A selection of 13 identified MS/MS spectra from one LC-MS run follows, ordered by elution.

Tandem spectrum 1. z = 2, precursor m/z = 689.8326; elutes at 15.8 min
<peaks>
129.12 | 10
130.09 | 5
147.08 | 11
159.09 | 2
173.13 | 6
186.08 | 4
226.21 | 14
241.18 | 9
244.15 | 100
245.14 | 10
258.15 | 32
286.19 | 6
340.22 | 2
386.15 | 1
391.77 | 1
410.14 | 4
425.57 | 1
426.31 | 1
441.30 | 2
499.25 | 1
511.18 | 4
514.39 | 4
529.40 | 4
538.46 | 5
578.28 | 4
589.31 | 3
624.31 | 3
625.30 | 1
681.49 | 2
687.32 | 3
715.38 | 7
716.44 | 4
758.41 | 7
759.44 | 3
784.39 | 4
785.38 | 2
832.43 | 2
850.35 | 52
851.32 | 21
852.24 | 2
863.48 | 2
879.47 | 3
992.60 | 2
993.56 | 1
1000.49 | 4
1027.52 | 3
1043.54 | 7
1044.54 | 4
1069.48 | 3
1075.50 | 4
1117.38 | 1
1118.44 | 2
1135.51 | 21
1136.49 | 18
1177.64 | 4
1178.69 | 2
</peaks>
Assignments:
ion	m/z
y1 +K	147.08
y8	850.35
y11 +DLG	1135.51
b2 +SR	244.15
b5 +DLG	529.40
b7 +TQ	758.41
y1-H2O	129.12
y2-H2O	186.08
y11-NH3	1118.44
b2-H2O	226.21
b5-H2O	511.18
b7 isotope	759.44
y8 isotope	851.32
y11 isotope	1136.49
Top candidate: SRDLGTQQDSSGK, probability 0.85
Precursor mass error: +1.6 ppm; Backbone bonds with an ion: 4 of 12; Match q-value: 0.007; Organism: Homo sapiens; Precursor neutral mass: 1377.651 Da

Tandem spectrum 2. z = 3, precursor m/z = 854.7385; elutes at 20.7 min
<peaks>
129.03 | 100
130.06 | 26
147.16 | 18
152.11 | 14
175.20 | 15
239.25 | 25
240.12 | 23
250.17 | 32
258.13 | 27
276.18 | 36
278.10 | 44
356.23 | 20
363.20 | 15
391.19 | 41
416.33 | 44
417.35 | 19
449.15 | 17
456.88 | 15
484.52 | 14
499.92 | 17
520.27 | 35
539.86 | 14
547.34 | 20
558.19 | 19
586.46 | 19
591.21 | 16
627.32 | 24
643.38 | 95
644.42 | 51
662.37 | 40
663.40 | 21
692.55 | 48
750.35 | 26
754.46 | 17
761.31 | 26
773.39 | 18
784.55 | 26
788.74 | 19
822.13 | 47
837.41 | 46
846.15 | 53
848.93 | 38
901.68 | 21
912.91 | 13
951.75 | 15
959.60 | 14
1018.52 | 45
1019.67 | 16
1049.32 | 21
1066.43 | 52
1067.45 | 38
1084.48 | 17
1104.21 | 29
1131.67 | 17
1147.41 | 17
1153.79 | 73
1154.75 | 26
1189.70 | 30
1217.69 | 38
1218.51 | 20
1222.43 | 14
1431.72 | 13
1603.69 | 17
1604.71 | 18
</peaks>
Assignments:
ion	m/z
y1 +R	175.20
y2 +T	276.18
y4 +DE	520.27
y5 +A	591.21
y6 +A	662.37
y7 +V	761.31
y9 +QE	1018.52
y10 +E	1147.41
y14	1603.69
y20 2+	1104.21
y21 2+ +V	1153.79
y22 2+ +Q	1217.69
b2 2+ +KQ	129.03
b3 +V	356.23
b8 2+	416.33
b9 +K	959.60
b16 2+	901.68
b2-H2O	239.25
precursor-H2O 3+	848.93
y6 isotope	663.40
y9 isotope	1019.67
y14 isotope	1604.71
Top candidate: KQVCGDSIKPEETEQEVAADETR, probability 0.90
Organism: Homo sapiens; Precursor neutral mass: 2561.194 Da

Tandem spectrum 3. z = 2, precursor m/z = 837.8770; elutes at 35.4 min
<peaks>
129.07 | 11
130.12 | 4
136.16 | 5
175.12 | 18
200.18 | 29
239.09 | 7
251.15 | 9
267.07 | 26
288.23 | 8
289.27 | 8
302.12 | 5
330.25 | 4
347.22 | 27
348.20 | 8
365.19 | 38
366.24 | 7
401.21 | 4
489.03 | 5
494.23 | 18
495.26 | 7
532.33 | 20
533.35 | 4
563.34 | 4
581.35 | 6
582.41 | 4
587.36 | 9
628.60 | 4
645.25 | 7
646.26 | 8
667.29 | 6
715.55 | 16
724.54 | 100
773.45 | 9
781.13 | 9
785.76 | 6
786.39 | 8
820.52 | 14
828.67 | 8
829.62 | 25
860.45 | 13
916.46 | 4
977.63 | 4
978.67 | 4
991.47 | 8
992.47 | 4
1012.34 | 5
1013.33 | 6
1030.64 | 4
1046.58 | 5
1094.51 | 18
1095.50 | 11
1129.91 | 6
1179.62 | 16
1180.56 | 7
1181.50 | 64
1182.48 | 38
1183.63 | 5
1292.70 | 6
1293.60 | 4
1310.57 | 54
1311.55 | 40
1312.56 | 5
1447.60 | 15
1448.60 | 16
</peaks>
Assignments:
ion	m/z
y1 +R	175.12
y2 +N	289.27
y4 +GW	532.33
y5 +I	645.25
y6 +Q	773.45
y7 +S	860.45
y8 +M	991.47
y9 +C	1094.51
y10 +S	1181.50
y11 +E	1310.57
y12 +H	1447.60
y12 2+	724.54
y13 2+ +I	781.13
b3 +NIH	365.19
b4 +E	494.23
b5 +S	581.35
y11-H2O	1292.70
y12-H2O 2+	715.55
b3-H2O	347.22
b5-H2O	563.34
b6-NH3	667.29
b9-H2O	1012.34
b9-NH3	1013.33
a2	200.18
precursor-H2O 2+	828.67
b3 isotope	366.24
b4 isotope	495.26
y4 isotope	533.35
y8 isotope	992.47
y9 isotope	1095.50
y10 isotope	1182.48
y11 isotope	1311.55
y12 isotope	1448.60
Top candidate: NIHESCMSQIGWNR, probability 0.90
Organism: Homo sapiens; Precursor neutral mass: 1673.739 Da

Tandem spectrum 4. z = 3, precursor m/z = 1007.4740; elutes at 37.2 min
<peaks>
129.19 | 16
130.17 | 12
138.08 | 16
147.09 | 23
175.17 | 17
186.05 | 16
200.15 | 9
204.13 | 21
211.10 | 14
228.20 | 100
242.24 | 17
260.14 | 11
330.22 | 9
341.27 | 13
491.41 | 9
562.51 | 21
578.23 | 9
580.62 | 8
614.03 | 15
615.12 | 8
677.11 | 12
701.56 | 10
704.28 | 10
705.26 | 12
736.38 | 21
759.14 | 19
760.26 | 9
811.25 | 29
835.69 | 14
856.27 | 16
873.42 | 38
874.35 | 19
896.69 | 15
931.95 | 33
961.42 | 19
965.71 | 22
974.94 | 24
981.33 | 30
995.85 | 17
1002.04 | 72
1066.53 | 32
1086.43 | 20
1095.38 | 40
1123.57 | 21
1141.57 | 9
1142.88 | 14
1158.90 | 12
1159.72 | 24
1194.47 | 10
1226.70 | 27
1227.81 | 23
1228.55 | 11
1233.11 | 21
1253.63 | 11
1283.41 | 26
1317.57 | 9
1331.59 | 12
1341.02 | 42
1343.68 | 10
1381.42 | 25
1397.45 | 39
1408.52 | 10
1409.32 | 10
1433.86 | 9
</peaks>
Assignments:
ion	m/z
y1 +K	147.09
y2 +I	260.14
y4 +CQ	491.41
y5 +S	578.23
y7 +SA	736.38
y8 +H	873.42
y10 +HL	1123.57
y13 2+ +YTE	759.14
y19 2+	1095.38
y20 2+ +K	1158.90
y22 2+ +TF	1283.41
y23 2+ +D	1341.02
y24 2+ +I	1397.45
y24 3+	931.95
b2 +VQ	228.20
b3 +I	341.27
b6 +DTF	704.28
b8 +KE	961.42
b23 2+	1317.57
b24 2+ +Q	1381.42
y1-H2O	129.19
y2-H2O	242.24
y23-H2O 2+	1331.59
b2-NH3	211.10
a2	200.15
y10 2+ or y15-H2O 3+	562.51
y8 isotope	874.35
Top candidate: VQIDTFKENENGEYTEHLHSASCQIK, probability 0.90
Organism: Homo sapiens; Precursor neutral mass: 3019.400 Da

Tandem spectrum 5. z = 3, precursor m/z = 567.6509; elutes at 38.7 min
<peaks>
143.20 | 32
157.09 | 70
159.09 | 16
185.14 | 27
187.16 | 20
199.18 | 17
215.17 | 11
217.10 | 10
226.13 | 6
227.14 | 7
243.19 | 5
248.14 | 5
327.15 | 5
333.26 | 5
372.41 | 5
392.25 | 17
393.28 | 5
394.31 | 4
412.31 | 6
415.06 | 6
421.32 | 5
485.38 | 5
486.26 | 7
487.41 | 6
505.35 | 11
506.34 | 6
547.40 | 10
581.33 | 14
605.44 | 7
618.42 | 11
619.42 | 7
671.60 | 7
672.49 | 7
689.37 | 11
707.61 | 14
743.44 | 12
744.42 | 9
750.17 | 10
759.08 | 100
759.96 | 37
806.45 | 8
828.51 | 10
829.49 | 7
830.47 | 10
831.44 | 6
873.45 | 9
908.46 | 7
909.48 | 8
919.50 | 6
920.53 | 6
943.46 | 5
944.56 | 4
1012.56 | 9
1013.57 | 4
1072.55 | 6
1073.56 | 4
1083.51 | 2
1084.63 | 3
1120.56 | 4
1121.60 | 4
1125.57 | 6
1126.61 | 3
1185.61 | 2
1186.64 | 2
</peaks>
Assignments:
ion	m/z
y2 +TK	248.14
y4 +GS	392.25
y5 +I	505.35
y6 +L	618.42
y8 +PL	828.51
y13 2+	707.61
y14 2+ +C	759.08
b2 +AL	185.14
b8	873.45
b10 +PL	1083.51
y14-H2O 2+	750.17
y15-H2O 2+	806.45
a2	157.09
y4 isotope	393.28
y8 isotope	829.49
Top candidate: ALCATRQEPLLIGSTK, probability 0.90
Organism: Homo sapiens; Precursor neutral mass: 1699.931 Da

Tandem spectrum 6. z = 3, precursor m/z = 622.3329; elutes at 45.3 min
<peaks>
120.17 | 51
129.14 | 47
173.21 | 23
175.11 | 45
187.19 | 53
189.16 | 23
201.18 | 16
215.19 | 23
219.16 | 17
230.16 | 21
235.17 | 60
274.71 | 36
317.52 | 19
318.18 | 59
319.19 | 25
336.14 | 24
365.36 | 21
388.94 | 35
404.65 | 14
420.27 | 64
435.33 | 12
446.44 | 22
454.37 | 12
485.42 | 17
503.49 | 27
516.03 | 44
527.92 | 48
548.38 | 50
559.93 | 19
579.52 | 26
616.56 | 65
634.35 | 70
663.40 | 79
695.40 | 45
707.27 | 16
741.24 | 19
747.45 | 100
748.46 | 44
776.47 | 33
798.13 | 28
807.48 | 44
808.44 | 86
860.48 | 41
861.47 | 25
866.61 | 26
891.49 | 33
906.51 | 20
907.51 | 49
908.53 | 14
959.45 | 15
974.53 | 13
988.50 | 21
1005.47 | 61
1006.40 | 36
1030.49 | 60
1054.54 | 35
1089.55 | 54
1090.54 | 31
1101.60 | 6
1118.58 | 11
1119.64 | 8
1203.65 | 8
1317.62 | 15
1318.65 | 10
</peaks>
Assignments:
ion	m/z
y1 +R	175.11
y4 +STG	420.27
y5 +K	548.38
y5 2+	274.71
y6 +D	663.40
y7 +L	776.47
y7 2+	388.94
y8 +D	891.49
y8 2+	446.44
y9 +N	1005.47
y9 2+	503.49
y9 3+	336.14
y10 +I	1118.58
y10 2+	559.93
b5	634.35
b6 +L	747.45
b7 +I	860.48
b8 +N	974.53
b9 +D	1089.55
b11 +LD	1317.62
y2-NH3	215.19
y9-NH3	988.50
y10-NH3	1101.60
b14-H2O 2+	808.44
a2	230.16
imm F	120.17
b6 isotope	748.46
b7 isotope	861.47
y9 isotope	1006.40
b9 isotope	1090.54
y10 isotope	1119.64
b11 isotope	1318.65
Top candidate: TRFQTLINDLDKSTGR, probability 0.99
Precursor mass error: -1.8 ppm; Backbone bonds with an ion: 9 of 15; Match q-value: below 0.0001; Organism: Homo sapiens; Precursor neutral mass: 1863.977 Da

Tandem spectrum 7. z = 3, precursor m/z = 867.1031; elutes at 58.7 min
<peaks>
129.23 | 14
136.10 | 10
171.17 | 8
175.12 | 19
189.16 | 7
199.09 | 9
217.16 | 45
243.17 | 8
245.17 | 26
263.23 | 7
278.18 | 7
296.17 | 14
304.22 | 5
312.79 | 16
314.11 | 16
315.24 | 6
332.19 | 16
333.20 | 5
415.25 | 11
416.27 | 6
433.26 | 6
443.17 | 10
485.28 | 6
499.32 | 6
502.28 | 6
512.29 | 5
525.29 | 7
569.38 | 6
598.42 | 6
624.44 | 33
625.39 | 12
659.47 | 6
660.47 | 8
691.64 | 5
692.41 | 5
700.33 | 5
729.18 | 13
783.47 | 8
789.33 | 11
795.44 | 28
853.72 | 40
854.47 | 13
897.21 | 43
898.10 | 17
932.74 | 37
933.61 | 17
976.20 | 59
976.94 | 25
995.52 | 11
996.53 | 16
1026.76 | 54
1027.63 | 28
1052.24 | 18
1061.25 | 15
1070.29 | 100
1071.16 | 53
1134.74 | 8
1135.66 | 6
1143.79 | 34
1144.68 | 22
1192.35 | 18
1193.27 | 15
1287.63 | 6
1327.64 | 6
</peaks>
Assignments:
ion	m/z
y1 +R	175.12
y4 +PPR	525.29
y4 2+	263.23
y5 +V	624.44
y5 2+	312.79
y8 2+ +HFD	512.29
y13 3+	499.32
y15 2+ +PL	853.72
y15 3+	569.38
y16 2+ +S	897.21
y16 3+	598.42
y17 2+ +A	932.74
y18 2+ +S	976.20
y19 2+ +T	1026.76
y20 2+ +S	1070.29
y21 2+ +F	1143.79
y22 2+ +P	1192.35
y22 3+	795.44
b2 +ES	217.16
b3 +P	314.11
y20-H2O 2+	1061.25
b2-H2O	199.09
b3-H2O	296.17
b4-H2O	443.17
a2	189.16
a4	433.26
y5 isotope	625.39
Top candidate: ESPFSTSASPLLSGSQHFDVPPRR, probability 0.99
Precursor mass error: +1.8 ppm; Backbone bonds with an ion: 13 of 23; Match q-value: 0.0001; Organism: Homo sapiens; Precursor neutral mass: 2598.287 Da

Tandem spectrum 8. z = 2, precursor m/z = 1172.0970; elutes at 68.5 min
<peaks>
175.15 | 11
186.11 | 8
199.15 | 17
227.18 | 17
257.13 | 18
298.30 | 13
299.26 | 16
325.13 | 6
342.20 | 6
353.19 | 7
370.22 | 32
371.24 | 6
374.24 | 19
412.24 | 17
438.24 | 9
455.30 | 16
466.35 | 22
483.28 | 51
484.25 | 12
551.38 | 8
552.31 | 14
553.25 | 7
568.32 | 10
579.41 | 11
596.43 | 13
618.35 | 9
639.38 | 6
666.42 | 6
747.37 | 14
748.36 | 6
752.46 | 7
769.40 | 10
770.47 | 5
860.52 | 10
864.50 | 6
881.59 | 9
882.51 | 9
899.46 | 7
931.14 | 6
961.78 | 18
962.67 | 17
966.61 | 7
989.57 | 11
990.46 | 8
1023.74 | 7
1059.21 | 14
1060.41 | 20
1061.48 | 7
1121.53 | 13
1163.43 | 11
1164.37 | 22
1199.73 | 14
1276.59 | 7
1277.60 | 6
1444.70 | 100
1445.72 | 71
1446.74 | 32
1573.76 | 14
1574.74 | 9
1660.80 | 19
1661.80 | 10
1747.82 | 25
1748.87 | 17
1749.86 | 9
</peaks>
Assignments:
ion	m/z
y1 +R	175.15
y3 +KA	374.24
y5 +ED	618.35
y6 +E	747.37
y7 +I	860.52
y8 +E	989.57
y9 +A	1060.41
y11 +CL	1276.59
y13 +PA	1444.70
y14 +E	1573.76
y15 +S	1660.80
y16 +S	1747.82
y17 2+ +L	931.14
y18 2+ +A	966.61
y19 2+ +N	1023.74
y20 2+ +A	1059.21
b2 +II	227.18
b3 +A	298.30
b4 +N	412.24
b5 +A	483.28
b6 +L	596.43
b8 +SS	770.47
b9 +E	899.46
b5-NH3	466.35
b6-NH3	579.41
b7-NH3	666.42
b8-H2O	752.46
b9-H2O	881.59
a2	199.15
a5	455.30
a6	568.32
precursor-H2O 2+	1163.43
b5 isotope	484.25
y6 isotope	748.36
y8 isotope	990.46
y9 isotope	1061.48
y11 isotope	1277.60
y13 isotope	1445.72
y14 isotope	1574.74
y15 isotope	1661.80
y16 isotope	1748.87
Top candidate: IIANALSSEPACLAEIEEDKAR, probability 0.90
Organism: Homo sapiens; Precursor neutral mass: 2342.179 Da

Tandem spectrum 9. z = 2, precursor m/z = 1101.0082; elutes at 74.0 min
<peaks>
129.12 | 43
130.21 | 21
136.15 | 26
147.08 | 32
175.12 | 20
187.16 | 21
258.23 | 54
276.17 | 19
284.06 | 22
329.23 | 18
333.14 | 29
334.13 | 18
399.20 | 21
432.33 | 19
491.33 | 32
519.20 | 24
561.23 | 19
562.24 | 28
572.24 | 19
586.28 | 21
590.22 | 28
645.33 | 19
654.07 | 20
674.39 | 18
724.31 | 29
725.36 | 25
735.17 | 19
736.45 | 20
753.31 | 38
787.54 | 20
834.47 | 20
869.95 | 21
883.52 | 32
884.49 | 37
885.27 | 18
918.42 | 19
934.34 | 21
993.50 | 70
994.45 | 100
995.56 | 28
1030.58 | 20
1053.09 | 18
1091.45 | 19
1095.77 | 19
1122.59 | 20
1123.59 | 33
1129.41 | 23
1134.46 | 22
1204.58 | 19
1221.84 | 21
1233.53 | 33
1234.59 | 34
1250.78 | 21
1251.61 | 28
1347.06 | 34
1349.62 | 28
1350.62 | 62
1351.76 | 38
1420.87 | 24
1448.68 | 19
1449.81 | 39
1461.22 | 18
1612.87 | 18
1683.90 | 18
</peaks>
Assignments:
ion	m/z
y1 +K	147.08
y3 +SV	333.14
y4 +V	432.33
y5 +E	561.23
y6 +Y	724.31
y9 +PGD	993.50
y10 +E	1122.59
y12 +VQ	1349.62
y13 +V	1448.68
b6	519.20
b7 +A	590.22
b8 +Y	753.31
y1-H2O	129.12
y11-NH3	1233.53
b7-H2O	572.24
b8-H2O	735.17
a7	562.24
imm Y	136.15
Top candidate: DGSCGVAYVVQEPGDYEVSVK, probability 0.90
Organism: Homo sapiens; Precursor neutral mass: 2200.002 Da

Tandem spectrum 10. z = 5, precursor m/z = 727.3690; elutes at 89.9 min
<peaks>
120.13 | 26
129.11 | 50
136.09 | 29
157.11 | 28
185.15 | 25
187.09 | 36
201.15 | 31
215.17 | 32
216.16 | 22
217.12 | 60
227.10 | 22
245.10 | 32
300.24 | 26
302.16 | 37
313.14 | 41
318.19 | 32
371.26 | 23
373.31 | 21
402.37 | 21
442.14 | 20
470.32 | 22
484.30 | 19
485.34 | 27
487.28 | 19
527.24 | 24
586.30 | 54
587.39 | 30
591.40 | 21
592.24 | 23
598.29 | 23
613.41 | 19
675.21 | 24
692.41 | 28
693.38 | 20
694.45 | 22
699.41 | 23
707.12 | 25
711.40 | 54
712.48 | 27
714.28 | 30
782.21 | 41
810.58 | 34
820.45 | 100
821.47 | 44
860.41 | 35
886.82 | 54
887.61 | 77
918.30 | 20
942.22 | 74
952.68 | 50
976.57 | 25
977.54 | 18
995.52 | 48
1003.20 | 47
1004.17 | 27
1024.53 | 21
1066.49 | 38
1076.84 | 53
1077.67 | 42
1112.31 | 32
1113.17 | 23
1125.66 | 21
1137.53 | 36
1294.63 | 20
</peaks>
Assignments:
ion	m/z
y5	675.21
y6 2+ +K	402.37
y7 +G	860.41
y10 +TFW	1294.63
y15 2+	952.68
y16 2+ +T	1003.20
y17 2+ +F	1076.84
y18 2+ +A	1112.31
b2 +LA	185.15
b3 +Q	313.14
b7	711.40
b8 +V	810.58
y1-H2O	129.11
b7-NH3	694.45
a5	527.24
a2 or b3 2+	157.11
imm F	120.13
b7 isotope	712.48
Top candidate: LAQIEGVVPFGANNAFTMPLHMTFWGKEENRK, probability 0.90
Precursor mass error: +0.5 ppm; Backbone bonds with an ion: 12 of 31; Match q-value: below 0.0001; Organism: Homo sapiens; Precursor neutral mass: 3631.809 Da

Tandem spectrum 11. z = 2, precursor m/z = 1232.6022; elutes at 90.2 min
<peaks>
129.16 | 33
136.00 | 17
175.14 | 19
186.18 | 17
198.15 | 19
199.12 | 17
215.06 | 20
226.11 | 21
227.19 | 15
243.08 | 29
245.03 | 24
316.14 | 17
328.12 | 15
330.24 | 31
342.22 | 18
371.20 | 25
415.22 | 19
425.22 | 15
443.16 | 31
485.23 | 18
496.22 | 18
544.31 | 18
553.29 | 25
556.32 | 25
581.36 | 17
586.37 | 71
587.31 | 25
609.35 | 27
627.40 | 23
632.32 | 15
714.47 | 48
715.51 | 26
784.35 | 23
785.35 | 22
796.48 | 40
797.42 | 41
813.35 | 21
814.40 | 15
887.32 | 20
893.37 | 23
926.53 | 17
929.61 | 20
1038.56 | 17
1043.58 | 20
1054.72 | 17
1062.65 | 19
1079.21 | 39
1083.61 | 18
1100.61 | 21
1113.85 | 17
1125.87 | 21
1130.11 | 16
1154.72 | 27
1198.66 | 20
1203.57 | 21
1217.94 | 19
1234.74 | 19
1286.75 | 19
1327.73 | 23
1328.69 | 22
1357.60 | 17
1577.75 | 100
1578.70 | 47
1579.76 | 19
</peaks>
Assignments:
ion	m/z
y9	893.37
y11 +GE	1079.21
y16	1577.75
b2 +TL	215.06
b3 +D	330.24
b4 +L	443.16
b5 +L	556.32
b6 +A	627.40
b8 +ME	887.32
y1-H2O	129.16
y2-NH3	243.08
y4-NH3	371.20
b4-H2O	425.22
b6-H2O	609.35
b11-H2O	1154.72
a4	415.22
y16 isotope	1578.70
Top candidate: TLDLLAMEPGMVNGETESSTAGLK, probability 0.90
Precursor mass error: +1.0 ppm; Backbone bonds with an ion: 8 of 23; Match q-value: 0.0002; Organism: Homo sapiens; Precursor neutral mass: 2463.190 Da

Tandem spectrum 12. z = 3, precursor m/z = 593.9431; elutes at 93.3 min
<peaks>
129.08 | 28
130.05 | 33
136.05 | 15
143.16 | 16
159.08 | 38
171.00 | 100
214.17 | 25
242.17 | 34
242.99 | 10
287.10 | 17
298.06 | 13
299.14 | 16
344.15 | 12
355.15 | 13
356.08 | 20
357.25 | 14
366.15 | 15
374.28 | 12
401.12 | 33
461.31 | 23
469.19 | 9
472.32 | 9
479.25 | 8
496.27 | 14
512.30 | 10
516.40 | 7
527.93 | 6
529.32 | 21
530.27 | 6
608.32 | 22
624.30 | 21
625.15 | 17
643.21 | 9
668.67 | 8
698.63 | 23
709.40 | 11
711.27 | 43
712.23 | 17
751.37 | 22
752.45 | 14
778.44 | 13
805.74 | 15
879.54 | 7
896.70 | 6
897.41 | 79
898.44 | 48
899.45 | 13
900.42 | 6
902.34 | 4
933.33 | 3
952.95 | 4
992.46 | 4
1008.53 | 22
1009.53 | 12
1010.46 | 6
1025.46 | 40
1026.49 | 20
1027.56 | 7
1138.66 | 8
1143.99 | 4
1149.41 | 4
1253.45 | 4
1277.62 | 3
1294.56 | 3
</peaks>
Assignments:
ion	m/z
y3 +QVK	374.28
y4 +S	461.31
y5 +F	608.32
y6 +C	711.27
y7 +W	897.41
y8 +Q	1025.46
y9 +I	1138.66
y10 +D	1253.45
y15 2+	805.74
b2 +[+42.0106]-AG	171.00
b3 +A	242.17
b4 +G	299.14
b5 +G	356.08
y1-H2O	129.08
y1-NH3	130.05
y7-H2O	879.54
b8-H2O	624.30
a2	143.16
a3	214.17
imm W	159.08
y6 isotope	712.23
y7 isotope	898.44
y8 isotope	1026.49
Top candidate: [+42.0106]-AGAGGGNDIQWCFSQVK, probability 0.90
Organism: Homo sapiens; Precursor neutral mass: 1778.807 Da

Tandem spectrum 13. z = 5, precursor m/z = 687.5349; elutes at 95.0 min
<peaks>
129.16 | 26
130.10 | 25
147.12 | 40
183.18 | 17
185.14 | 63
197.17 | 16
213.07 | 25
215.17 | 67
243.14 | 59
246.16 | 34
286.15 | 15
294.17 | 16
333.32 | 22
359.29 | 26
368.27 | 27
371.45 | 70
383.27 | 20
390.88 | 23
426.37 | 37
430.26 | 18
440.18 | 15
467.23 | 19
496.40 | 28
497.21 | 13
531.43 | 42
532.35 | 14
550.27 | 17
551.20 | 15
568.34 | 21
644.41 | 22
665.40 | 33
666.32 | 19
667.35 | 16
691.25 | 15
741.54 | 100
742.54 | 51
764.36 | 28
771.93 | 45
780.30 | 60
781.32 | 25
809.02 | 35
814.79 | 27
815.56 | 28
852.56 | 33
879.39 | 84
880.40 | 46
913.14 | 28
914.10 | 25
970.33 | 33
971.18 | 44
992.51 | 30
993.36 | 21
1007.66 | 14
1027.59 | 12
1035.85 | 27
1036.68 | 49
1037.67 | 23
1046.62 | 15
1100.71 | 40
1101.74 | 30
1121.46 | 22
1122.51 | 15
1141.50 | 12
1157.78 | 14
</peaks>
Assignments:
ion	m/z
y1 +K	147.12
y2 +V	246.16
y3 +L	359.29
y4 +A	430.26
y5 +T	531.43
y6 +L	644.41
y7 +P	741.54
y7 2+	371.45
y10 +CMA	1046.62
y16 2+	913.14
y17 2+ +D	970.33
y18 3+ +M	691.25
y19 2+ +E	1100.71
y20 3+ +L	771.93
y21 3+ +E	814.79
y22 3+ +L	852.56
b2 +DP	213.07
b5 +TVH	550.27
b6 +D	665.40
b6 2+	333.32
b7 +D	780.30
b7 2+	390.88
b8 +V	879.39
b8 2+	440.18
b9 +L	992.51
b10 +E	1121.46
y1-H2O	129.16
a2	185.14
a3	286.15
y5 isotope	532.35
y7 isotope	742.54
b7 isotope	781.32
b8 isotope	880.40
b9 isotope	993.36
b10 isotope	1122.51
Top candidate: DPTVHDDVLELEMDELNRHECMAPLTALVK, probability 0.90
Organism: Homo sapiens; Precursor neutral mass: 3432.638 Da

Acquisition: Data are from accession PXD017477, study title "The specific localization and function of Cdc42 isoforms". Sample origin: Homo sapiens. Sample details: strain: HEK; material: cell lysate; extract: GFP-Trap immunoprecipitation, on-bead trypsin/LysC digest; time: 2 days after transfection. The proteins had been digested by trypsin. Data were collected with HCD fragmentation on Orbitrap Fusion. Expect fragment mass errors of up to 0.5 m/z.